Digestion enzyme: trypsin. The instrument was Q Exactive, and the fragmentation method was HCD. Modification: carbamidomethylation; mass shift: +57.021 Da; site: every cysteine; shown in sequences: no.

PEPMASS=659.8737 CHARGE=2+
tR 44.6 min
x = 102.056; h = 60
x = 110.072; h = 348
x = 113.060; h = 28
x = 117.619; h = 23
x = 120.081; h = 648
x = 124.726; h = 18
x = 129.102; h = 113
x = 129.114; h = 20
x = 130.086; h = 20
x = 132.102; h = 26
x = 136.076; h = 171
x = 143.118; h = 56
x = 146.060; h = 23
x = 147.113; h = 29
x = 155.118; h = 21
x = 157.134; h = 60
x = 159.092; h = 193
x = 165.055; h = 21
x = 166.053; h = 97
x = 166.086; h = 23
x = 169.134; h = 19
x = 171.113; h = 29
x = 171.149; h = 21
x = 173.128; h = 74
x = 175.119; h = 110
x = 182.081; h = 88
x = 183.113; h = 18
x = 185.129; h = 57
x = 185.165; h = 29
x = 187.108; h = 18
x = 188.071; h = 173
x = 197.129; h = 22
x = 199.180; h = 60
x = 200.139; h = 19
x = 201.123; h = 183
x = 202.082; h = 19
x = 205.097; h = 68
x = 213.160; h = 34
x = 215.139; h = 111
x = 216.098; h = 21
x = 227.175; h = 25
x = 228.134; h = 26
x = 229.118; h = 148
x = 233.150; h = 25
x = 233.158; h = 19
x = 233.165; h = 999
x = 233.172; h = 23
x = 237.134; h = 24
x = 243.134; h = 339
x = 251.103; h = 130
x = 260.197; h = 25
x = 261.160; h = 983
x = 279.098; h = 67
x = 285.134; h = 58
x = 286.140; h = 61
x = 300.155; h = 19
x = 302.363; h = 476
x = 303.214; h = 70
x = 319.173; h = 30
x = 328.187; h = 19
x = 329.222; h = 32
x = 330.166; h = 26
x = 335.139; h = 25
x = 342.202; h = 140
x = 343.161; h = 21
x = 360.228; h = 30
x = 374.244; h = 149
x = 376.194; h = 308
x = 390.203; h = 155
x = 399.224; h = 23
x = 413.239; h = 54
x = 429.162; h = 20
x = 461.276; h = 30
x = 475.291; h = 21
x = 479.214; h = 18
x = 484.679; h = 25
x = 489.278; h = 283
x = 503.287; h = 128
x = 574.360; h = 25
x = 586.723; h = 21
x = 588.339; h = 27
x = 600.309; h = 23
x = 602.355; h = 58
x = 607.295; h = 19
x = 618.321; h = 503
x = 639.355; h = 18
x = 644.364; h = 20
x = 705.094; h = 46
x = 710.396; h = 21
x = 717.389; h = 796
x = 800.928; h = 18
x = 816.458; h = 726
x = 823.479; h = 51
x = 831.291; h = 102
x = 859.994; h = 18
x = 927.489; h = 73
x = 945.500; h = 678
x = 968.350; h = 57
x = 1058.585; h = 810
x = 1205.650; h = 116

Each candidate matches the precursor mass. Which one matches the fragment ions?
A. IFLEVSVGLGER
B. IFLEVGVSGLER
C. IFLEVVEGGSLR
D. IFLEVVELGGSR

D (IFLEVVELGGSR). Count the b and y ions that match: 10 for A, 10 for B, 12 for C and 14 for D.

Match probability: 99%
Ions assigned: Imm-E = 102.056 | Imm-F = 120.081 | Imm-R = 129.114 | int(LG-CO) = 143.118 | int(LG) = 171.113 | y1 = 175.119 | int(EV-CO) = 201.123 | int(GGS) = 202.082 | int(LE-CO) = 215.139 | int(LGG) = 228.134 | int(EV) = 229.118 | a2 = 233.165 | int(LE) = 243.134 | b2 = 261.160 | int(ELG) = 300.155 | y3 = 319.173 | int(EVV) = 328.187 | int(LEV) = 342.202 | b3 = 374.244 | y4 = 376.194 | int(FLE) = 390.203 | int(VELG) = 399.224 | a4 = 475.291 | y5 = 489.278 | b4 = 503.287 | a5 = 574.360 | y6-H2O = 600.309 | b5 = 602.355 | y6 = 618.321 | y7 = 717.389 | y8 = 816.458 | y9-H2O = 927.489 | y9 = 945.500 | y10 = 1058.585 | y11 = 1205.650